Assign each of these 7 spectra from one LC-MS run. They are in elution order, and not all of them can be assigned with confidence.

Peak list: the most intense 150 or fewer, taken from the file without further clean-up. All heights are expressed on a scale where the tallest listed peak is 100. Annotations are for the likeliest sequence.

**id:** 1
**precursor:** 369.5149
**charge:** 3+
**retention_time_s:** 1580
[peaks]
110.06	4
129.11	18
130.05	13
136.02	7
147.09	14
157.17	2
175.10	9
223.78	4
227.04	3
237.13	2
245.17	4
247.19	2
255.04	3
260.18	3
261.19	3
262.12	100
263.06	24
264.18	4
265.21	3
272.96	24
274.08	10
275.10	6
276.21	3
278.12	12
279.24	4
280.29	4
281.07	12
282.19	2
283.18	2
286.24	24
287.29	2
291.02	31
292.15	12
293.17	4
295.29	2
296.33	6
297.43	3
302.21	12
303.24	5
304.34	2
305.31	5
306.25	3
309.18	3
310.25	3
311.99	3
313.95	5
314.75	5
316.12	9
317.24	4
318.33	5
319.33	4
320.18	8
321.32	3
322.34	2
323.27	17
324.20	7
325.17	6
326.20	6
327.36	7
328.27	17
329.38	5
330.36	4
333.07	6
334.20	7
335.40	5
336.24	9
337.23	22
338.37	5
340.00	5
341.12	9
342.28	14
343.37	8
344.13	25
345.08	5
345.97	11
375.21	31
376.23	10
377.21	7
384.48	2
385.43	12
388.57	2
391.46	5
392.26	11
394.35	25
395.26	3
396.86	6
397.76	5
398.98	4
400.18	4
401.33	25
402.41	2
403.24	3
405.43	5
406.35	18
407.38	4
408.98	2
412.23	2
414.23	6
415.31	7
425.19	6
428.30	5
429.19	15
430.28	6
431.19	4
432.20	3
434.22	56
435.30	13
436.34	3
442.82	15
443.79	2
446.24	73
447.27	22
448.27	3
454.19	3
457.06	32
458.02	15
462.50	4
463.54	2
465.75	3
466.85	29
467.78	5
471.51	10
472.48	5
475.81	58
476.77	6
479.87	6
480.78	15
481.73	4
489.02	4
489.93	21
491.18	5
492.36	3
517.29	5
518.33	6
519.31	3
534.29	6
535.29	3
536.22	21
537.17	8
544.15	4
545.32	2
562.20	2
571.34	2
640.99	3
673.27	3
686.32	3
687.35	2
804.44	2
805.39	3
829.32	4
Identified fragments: 475.81 -> y8++, 434.22 -> y4, 344.13 -> y6++, 394.35 -> y7++, 286.24 -> y5++, 337.23 -> b5++, 536.22 -> b4, 129.11 -> a1 or y1-H2O, 406.35 -> b7-H2O++, 328.27 -> b5-H2O++, 480.78 -> b8++, 147.09 -> y1, 435.30 -> y4 isotope, 302.21 -> b2-H2O, 278.12 -> y2, 537.17 -> b4 isotope, 320.18 -> b2, 110.06 -> immonium H, 829.32 -> b7, 673.27 -> b5, 686.32 -> y6, 157.17 -> b1, 571.34 -> y5
Candidate: [Formyl]-KYTDHGVMK
Posterior probability: 65%
Competing matches: KYT[Formyl]DHGVMK, 15%; something unlisted, 20%
Positional isomers that this scan does not fully resolve.

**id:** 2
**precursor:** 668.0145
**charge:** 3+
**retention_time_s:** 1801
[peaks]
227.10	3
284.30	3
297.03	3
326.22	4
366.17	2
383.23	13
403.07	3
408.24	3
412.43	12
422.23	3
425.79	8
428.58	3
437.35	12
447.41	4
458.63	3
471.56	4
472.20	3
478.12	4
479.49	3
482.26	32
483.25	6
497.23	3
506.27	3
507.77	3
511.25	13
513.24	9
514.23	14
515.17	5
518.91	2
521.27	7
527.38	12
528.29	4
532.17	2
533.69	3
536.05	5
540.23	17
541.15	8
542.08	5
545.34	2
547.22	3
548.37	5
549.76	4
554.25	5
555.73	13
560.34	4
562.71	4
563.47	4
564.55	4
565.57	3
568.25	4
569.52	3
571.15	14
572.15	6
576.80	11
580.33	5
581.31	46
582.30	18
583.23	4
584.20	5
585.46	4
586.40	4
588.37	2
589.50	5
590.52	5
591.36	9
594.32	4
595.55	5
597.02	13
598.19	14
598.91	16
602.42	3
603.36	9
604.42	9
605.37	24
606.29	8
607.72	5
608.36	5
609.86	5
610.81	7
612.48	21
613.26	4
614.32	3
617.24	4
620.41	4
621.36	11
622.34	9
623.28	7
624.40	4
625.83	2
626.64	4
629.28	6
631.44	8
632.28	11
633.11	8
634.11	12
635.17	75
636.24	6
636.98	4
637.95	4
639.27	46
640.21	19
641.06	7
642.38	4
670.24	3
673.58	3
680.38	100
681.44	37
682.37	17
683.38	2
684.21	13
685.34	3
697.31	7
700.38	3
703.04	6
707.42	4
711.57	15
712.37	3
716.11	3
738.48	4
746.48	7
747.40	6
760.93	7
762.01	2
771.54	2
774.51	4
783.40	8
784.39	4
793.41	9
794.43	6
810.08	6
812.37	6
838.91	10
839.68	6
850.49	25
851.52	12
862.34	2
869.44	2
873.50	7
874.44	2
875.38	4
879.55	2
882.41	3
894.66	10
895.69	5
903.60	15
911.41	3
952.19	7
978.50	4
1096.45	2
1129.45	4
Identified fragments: 680.38 -> y6, 635.17 -> y17+++, 581.31 -> y5, 639.27 -> b6, 681.44 -> y6 isotope, 482.26 -> y4, 850.49 -> y8, 605.37 -> b11++, 640.21 -> b6 isotope, 582.30 -> y5 isotope, 711.57 -> b13++, 903.60 -> y16++, 511.25 -> b5, 383.23 -> y3, 437.35 -> b8++, 851.52 -> y8 isotope, 634.11 -> y11++, 576.80 -> b10++, 621.36 -> b6-H2O, 838.91 -> y15++, 793.41 -> y7, 425.79 -> y8++, 873.50 -> b8, 326.22 -> b3, 1129.45 -> y10, 978.50 -> y9, 874.44 -> b8 isotope
Candidate: VPEGQKPHC[Trioxidation]QGIVVVHAR
Posterior probability: 85%
Competing matches: something unlisted, 15%
Calculated mass: 2001.0214 Da
Bond coverage: 14 of 17

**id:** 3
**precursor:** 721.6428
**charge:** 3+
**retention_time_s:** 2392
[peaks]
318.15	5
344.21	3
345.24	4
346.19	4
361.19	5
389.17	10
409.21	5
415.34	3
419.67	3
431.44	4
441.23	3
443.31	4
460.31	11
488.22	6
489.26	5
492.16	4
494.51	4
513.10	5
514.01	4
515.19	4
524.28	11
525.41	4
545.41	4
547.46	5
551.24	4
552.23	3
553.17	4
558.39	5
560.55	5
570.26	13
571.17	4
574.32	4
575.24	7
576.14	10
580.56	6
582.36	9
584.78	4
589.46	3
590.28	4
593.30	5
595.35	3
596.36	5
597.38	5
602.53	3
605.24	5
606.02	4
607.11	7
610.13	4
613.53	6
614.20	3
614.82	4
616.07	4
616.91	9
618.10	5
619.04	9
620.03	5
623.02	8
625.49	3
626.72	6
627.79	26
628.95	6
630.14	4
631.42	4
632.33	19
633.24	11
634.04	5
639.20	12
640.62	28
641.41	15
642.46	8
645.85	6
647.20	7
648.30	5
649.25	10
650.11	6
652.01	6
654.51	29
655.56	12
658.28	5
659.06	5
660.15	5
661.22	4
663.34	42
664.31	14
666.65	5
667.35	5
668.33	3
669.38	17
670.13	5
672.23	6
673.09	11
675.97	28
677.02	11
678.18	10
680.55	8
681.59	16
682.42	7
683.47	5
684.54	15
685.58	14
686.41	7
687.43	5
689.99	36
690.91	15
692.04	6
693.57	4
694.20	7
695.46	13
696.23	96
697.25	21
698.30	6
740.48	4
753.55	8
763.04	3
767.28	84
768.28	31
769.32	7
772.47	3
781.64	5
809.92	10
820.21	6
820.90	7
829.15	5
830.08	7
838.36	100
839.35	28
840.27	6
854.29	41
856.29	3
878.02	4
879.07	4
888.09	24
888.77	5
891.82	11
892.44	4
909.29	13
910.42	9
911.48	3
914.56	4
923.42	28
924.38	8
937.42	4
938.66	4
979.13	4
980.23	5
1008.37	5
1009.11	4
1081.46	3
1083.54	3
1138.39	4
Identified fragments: 838.36 -> y8 or y18++, 696.23 -> y6, 767.28 -> y7, 663.34 -> b15++, 854.29 -> b9, 689.99 -> b16-H2O++, 768.28 -> y7 isotope, 923.42 -> y20++, 627.79 -> b14++, 888.09 -> y19++, 697.25 -> y6 isotope, 909.29 -> y9, 639.20 -> y5, 460.31 -> a5, 524.28 -> y4, 809.92 -> y17++, 389.17 -> b4, 910.42 -> y9 isotope, 488.22 -> b5, 318.15 -> b3, 409.21 -> y3, 525.41 -> y4 isotope, 1138.39 -> y12, 1081.46 -> y11
Candidate: FGLAVGGHN[Deamidated]GNGGDAAAGDDSM[Oxidation]R
Posterior probability: 65%
Competing matches: FGLAVGGHNGN[Deamidated]GGDAAAGDDSM[Oxidation]R, 30%
Positional isomers that this scan does not fully resolve.

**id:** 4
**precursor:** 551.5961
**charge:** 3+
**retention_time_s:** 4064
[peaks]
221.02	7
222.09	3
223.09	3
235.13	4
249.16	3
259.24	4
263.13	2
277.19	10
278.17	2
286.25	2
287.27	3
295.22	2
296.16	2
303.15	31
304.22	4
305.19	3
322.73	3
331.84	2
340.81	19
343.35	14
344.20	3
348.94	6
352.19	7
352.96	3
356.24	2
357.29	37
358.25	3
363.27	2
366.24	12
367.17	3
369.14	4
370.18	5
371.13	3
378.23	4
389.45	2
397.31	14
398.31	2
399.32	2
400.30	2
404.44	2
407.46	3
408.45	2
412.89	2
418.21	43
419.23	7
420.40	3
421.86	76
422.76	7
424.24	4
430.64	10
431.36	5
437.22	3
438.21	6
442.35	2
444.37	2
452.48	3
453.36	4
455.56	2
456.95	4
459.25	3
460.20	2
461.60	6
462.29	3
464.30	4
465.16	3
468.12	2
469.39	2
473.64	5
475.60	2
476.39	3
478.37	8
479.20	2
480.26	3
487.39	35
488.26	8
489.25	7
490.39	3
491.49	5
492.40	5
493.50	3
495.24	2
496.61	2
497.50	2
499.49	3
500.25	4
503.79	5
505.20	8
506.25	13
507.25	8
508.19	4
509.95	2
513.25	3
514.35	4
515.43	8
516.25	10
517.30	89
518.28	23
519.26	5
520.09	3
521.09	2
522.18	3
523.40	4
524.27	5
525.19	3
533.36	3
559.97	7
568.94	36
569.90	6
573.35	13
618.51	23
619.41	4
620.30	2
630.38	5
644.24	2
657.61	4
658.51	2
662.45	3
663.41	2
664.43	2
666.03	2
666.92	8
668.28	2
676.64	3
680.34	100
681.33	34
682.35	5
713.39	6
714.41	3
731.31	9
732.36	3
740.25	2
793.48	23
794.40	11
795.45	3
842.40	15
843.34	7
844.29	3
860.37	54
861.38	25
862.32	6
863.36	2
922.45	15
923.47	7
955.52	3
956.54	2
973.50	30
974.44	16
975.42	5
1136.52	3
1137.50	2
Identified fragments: 680.34 -> y5, 517.30 -> y4, 421.86 -> b7-H2O++, 860.37 -> b7, 418.21 -> y3, 357.29 -> b6-H2O++, 568.94 -> b9++, 487.39 -> b8++, 681.33 -> y5 isotope, 303.15 -> y2, 973.50 -> b8, 861.38 -> b7 isotope, 793.48 -> y6, 518.28 -> y4 isotope, 618.51 -> b10++, 340.81 -> y5++, 974.44 -> b8 isotope, 922.45 -> y7, 842.40 -> b7-H2O, 397.31 -> y6++, 366.24 -> b6++, 794.40 -> y6 isotope, 430.64 -> b7++, 516.25 -> b4-NH3, 277.19 -> a2, 731.31 -> b6, 505.20 -> a4, 923.47 -> y7 isotope, 1136.52 -> b9, 732.36 -> b6 isotope, 1137.50 -> b9 isotope
Candidate: [Delta:H(2)C(2)]-FMNNPTEIYVDQR
Posterior probability: 80%
Competing matches: something unlisted, 20%

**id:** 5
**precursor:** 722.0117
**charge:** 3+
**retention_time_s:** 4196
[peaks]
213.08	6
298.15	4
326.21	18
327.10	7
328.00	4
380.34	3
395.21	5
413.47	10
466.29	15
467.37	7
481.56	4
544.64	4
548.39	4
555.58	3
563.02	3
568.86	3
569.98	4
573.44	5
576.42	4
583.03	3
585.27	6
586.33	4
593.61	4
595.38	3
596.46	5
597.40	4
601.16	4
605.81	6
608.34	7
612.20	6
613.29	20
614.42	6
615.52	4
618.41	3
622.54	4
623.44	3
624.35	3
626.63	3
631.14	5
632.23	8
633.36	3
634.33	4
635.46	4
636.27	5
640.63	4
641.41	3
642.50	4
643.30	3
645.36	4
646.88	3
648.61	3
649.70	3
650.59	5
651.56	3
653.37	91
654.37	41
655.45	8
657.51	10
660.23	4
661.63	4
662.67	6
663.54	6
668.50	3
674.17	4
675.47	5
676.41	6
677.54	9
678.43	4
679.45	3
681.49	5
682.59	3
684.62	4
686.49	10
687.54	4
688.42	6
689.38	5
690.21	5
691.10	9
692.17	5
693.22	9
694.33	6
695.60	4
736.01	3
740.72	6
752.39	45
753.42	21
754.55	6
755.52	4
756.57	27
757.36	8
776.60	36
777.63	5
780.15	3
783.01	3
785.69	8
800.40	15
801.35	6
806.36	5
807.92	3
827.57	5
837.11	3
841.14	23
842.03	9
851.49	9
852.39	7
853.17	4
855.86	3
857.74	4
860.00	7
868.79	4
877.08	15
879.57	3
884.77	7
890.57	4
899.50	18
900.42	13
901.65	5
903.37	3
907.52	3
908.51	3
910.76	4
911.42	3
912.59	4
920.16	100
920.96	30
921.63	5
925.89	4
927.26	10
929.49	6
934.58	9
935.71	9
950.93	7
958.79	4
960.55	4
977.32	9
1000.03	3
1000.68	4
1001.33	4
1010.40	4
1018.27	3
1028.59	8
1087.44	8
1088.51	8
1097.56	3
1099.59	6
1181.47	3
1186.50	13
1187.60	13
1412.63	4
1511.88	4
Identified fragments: 920.16 -> y17++, 653.37 -> y5, 752.39 -> y6, 654.37 -> y5 isotope, 776.60 -> y14++, 756.57 -> b15++, 841.14 -> y15++, 753.42 -> y6 isotope, 613.29 -> b6, 326.21 -> b3, 466.29 -> b5-H2O, 657.51 -> b13++, 851.49 -> y7, 467.37 -> b5-H2O isotope, 614.42 -> b6 isotope, 213.08 -> b2, 395.21 -> b4-H2O, 298.15 -> a3, 1412.63 -> b14
Candidate: [Delta:H(2)C(2)]-DAISAEPDSASDQVVPSFFR
Posterior probability: 35%
Competing matches: something unlisted, 65%

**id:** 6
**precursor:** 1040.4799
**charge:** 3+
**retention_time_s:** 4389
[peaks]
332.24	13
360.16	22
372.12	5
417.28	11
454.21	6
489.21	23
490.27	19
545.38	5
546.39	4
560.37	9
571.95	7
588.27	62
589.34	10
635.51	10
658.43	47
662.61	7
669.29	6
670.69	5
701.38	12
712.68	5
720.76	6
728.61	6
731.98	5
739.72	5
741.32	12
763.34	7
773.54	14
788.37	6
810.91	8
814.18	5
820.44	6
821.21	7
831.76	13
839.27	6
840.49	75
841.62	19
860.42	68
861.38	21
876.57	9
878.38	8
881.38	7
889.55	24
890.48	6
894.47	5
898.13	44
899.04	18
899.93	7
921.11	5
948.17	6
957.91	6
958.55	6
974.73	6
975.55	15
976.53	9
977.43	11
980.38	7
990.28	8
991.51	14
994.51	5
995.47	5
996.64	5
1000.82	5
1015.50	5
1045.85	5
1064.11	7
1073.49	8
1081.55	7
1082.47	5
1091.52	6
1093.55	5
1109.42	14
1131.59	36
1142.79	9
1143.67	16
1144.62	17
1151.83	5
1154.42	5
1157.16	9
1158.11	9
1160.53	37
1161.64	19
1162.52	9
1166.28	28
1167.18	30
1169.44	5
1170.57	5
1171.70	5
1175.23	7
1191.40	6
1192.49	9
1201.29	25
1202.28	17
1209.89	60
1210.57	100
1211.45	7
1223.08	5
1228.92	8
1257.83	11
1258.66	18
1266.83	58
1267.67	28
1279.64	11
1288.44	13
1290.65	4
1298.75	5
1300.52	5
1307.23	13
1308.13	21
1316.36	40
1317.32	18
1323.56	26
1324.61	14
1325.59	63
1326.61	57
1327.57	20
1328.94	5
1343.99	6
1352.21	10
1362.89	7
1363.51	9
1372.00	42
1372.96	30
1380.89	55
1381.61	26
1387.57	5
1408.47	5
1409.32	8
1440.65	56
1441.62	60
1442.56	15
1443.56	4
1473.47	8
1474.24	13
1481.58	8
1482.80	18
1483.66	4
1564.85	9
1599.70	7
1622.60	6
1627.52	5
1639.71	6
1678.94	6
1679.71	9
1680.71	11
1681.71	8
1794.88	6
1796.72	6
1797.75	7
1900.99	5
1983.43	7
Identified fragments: 840.49 -> y15++, 860.42 -> y7, 1325.59 -> b11, 588.27 -> b4, 1209.89 -> y22++, 1441.62 -> b12 isotope, 1266.83 -> y23++, 1326.61 -> b11 isotope, 1440.65 -> b12, 1380.89 -> y25++, 658.43 -> y5, 898.13 -> y16++, 1316.36 -> y24++, 1160.53 -> y10, 1323.56 -> y11, 489.21 -> b3, 360.16 -> b2, 861.38 -> y7 isotope, 1161.64 -> y10 isotope, 975.55 -> y8, 773.54 -> y6, 1324.61 -> y11 isotope, 1109.42 -> y20++, 1307.23 -> y24-H2O++, 1288.44 -> b23++, 332.24 -> a2, 701.38 -> b5, 741.32 -> y13++, 1680.71 -> y15 isotope, 417.28 -> y3, 589.34 -> b4 isotope, 1352.21 -> b24++, 976.53 -> y8 isotope, 1679.71 -> y15, 810.91 -> b14-H2O++, 1481.58 -> y13, 1797.75 -> b16 isotope, 980.38 -> b17++, 1796.72 -> b16, 1794.88 -> y16, 720.76 -> b12++, 788.37 -> b6, 545.38 -> y4, 1169.44 -> b9
Candidate: [Delta:H(2)C(2)]-FWEVISDEHGVDPTGTYQGDSDLQLER
Posterior probability: 70%
Competing matches: something unlisted, 30%

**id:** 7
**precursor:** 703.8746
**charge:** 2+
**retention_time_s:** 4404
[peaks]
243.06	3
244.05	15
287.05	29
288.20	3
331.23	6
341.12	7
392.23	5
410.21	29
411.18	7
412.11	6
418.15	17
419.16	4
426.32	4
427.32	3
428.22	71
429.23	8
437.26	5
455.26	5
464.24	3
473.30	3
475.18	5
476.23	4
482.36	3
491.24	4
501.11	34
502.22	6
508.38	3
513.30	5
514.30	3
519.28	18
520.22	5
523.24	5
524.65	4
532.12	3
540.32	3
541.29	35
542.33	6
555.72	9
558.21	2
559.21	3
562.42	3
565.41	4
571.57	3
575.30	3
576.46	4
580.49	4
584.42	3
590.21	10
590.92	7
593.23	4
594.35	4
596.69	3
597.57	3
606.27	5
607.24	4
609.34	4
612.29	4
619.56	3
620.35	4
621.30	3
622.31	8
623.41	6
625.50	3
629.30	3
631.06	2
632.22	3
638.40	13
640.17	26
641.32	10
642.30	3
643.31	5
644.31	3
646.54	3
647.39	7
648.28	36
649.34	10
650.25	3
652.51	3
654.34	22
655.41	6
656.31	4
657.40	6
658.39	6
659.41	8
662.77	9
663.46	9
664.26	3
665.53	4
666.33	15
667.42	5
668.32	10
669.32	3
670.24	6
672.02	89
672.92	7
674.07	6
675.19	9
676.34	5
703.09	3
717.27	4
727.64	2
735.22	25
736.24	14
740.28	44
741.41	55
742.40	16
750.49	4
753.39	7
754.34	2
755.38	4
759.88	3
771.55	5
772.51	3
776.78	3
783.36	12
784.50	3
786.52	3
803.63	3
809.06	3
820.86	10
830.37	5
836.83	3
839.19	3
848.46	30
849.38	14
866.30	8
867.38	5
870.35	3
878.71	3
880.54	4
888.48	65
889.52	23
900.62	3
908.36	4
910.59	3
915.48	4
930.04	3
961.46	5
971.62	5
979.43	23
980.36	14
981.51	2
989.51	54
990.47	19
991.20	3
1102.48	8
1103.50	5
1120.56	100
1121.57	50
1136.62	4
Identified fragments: 1120.56 -> y10, 428.22 -> y4, 888.48 -> y8, 741.41 -> y7, 989.51 -> y9, 1121.57 -> y10 isotope, 648.28 -> b5-H2O, 541.29 -> y5, 501.11 -> b4-H2O, 848.46 -> b7-H2O, 410.21 -> y4-H2O, 287.05 -> b2, 735.22 -> b6-H2O, 889.52 -> y8 isotope, 979.43 -> b8, 654.34 -> y6, 990.47 -> y9 isotope, 519.28 -> b4, 418.15 -> b3, 742.40 -> y7 isotope, 244.05 -> y2, 666.33 -> b5, 849.38 -> b7-H2O isotope, 736.24 -> b6-H2O isotope, 980.36 -> b8 isotope, 649.34 -> b5-H2O isotope, 1102.48 -> y10-H2O, 429.23 -> y4 isotope, 866.30 -> b7, 753.39 -> b6, 542.33 -> y5 isotope, 655.41 -> y6 isotope, 331.23 -> y3, 502.22 -> b4-H2O isotope, 520.22 -> b4 isotope, 667.42 -> b5 isotope, 961.46 -> b8-H2O, 867.38 -> b7 isotope, 419.16 -> b3 isotope, 491.24 -> a4, 754.34 -> b6 isotope
Candidate: [Delta:H(2)C(2)]-IM[Oxidation]MTFSIIPSPK
Posterior probability: 85%
Competing matches: something unlisted, 15%
Calculated mass: 1405.7349 Da
Bond coverage: 9 of 11
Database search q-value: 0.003

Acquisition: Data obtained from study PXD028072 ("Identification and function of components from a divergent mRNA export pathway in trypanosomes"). Species: Trypanosoma cruzi Dm28c. Recorded for this sample: strain: Dm28c; treatment: pull-down bait TcSub2. The proteins had been digested by trypsin. Spectra from LTQ Orbitrap XL ETD. MS2 resolution: low (0.5 m/z tolerance).